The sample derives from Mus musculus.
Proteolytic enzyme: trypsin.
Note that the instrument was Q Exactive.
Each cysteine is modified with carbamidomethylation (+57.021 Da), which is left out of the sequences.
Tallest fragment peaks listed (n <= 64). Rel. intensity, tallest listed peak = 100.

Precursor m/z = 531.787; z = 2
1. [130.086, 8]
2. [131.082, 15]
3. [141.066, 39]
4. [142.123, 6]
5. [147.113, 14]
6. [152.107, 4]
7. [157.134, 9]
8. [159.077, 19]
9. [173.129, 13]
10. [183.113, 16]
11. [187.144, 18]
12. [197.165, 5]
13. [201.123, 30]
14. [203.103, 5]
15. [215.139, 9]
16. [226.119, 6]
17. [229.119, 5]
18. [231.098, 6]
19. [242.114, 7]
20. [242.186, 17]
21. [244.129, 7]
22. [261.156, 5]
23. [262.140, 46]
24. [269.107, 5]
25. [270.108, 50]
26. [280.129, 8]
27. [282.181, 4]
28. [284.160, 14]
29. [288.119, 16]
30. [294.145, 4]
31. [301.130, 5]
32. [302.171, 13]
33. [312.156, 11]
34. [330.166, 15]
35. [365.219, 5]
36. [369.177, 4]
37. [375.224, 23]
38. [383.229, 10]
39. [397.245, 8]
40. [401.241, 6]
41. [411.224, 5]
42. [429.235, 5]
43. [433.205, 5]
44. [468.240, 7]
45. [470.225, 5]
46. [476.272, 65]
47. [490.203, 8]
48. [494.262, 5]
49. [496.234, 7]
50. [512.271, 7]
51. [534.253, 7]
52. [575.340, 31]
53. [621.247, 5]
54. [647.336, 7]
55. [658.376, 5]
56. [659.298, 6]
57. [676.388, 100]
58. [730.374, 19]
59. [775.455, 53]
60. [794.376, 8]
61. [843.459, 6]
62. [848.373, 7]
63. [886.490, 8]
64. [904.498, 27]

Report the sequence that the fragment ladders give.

The precursor is at m/z 531.787, its charge is 2+, and its neutral mass is 1061.559 Da.

y series | from C-terminus | start H2O + H+ (19.018):
y1 147.113: +128.095 = K
y2 262.140: +115.027 = D
y3 375.224: +113.084 = L/I
y4 476.272: +101.048 = T
y5 575.340: +99.068 = V
y6 676.388: +101.048 = T
y7 775.455: +99.067 = V
y8 904.498: +129.043 = E
Going from the last y ion to the whole peptide (MH+): 158.07 = possibly A + S, or G + T (order not shown)

From a start of one proton (1.007), the b ions read from the N-terminal end:
b2 159.077: +158.070 = possibly A + S, or G + T (order not shown)
b3 288.119: +129.042 = E

So far the sequence reads [158.070 Da]EVTVTLDK, with masses in place of the unread parts. Leu and Ile weigh the same, so both are written L.

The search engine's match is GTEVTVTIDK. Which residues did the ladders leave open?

Gap 158.070 -> GT (158.069)
Peptide mass: 1061.560 Da (calculated).

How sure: 99%
Explained peaks:
147.113 → y1
262.140 → y2
375.224 → y3
476.272 → y4
575.340 → y5
676.388 → y6
775.455 → y7
904.498 → y8
159.077 → b2
288.119 → b3
130.086 → y1-NH3
244.129 → y2-H2O
658.376 → y6-H2O
886.490 → y8-H2O
141.066 → b2-H2O
270.108 → b3-H2O
369.177 → b4-H2O
470.225 → b5-H2O
131.082 → a2
173.129 → internal VT-CO
183.113 → internal VT-H2O
187.144 → internal TI-CO
201.123 → internal VT
203.103 → internal TE-CO
215.139 → internal TI
229.119 → internal EV
231.098 → internal TE
284.160 → internal TVT-H2O
302.171 → internal TVT
312.156 → internal TEV-H2O
330.166 → internal TEV
401.241 → internal VTVT
429.235 → internal EVTV